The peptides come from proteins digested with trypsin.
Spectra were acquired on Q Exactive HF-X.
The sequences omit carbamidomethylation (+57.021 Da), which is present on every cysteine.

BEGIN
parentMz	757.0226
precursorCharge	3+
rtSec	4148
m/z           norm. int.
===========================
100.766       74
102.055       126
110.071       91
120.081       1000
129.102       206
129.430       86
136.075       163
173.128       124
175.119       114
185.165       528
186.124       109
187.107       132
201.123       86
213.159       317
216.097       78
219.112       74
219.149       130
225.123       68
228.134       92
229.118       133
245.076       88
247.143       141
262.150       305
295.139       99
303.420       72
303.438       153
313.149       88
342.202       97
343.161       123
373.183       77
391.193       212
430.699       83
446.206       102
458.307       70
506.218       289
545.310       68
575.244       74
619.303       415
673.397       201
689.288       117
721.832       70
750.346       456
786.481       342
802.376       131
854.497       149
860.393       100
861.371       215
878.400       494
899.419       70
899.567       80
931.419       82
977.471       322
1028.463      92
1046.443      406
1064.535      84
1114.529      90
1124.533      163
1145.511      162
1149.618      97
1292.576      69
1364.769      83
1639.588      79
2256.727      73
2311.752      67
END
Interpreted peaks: y1 +R (175.119); y2 +S (262.150); y3 +E (391.193); y4 +D (506.218); y5 +L (619.303); y6 +M (750.346); y7 +Q (878.400); y8 +V (977.471); y9 +F (1124.533); b4 (446.206); b5 +E (575.244); b6 +N (689.288); b7 +L (802.376); b8 +E (931.419); b9 +D (1046.443); b10 +V (1145.511); b11 +F (1292.576); y3-18 (373.183); y7-18 (860.393); y7-17 (861.371); y7-18^2 (430.699); b2-17 (225.123); internal LD-28 (201.123); internal VF-28 (219.149); internal NL (228.134); internal LD (229.118); internal ED (245.076); internal VF (247.143); imm E (102.055); imm F (120.081)
Candidate: LQGM[+15.9949]ENLEDVFVQMLDESR
P(correct): 99%
Not ruled out: none
Modified residues: oxidation on M4 | Monoisotopic mass: 2268.0402 Da | Backbone bonds with an ion: 15 of 18 | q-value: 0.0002 | Residues whose order the peaks leave open: L1-M4